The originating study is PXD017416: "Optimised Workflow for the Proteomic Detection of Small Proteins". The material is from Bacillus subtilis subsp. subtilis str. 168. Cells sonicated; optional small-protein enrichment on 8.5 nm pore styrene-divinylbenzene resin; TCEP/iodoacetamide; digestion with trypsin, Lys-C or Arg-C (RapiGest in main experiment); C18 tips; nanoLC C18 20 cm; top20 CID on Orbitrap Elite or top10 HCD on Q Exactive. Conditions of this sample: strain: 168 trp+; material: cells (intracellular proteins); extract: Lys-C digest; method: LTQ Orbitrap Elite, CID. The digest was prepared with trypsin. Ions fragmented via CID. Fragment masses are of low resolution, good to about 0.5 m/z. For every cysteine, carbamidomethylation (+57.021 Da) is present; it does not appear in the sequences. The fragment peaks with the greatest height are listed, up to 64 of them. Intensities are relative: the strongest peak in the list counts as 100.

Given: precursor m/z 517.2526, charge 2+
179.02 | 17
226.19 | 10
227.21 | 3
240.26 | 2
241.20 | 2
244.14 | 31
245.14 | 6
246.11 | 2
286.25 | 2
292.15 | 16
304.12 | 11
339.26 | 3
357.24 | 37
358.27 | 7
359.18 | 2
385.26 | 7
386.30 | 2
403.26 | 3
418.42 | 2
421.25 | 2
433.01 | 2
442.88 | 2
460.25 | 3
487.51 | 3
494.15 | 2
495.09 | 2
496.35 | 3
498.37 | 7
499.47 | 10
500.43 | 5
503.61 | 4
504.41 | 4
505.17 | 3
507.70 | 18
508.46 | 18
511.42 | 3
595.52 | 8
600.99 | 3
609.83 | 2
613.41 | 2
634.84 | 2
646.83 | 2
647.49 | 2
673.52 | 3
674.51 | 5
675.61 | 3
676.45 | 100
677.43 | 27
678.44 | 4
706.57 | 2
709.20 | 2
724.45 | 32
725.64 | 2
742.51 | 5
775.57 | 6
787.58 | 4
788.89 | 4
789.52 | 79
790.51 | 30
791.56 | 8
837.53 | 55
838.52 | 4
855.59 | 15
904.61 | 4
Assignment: EEVRVEIC - 99%
Monoisotopic mass: 1032.4910 Da; Mass error: -0.3 ppm; Explained intensity: 44%; Bond coverage: 6 of 7; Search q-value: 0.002; Protein match: Large ribosomal subunit protein bL31 (rpmE, Q03223); Taxon: Bacillus subtilis; Order taken from the database: R4-V5
Labelled peaks:
179.02 y1
292.15 y2
358.27 b3
359.18 b3 iso1
403.26 y3-H2O
421.25 y3
496.35 b4-H2O
613.41 b5
676.45 y5
677.43 y5 iso1
724.45 b6-H2O
725.64 b6-H2O iso1
742.51 b6
775.57 y6
837.53 b7-H2O
855.59 b7
904.61 y7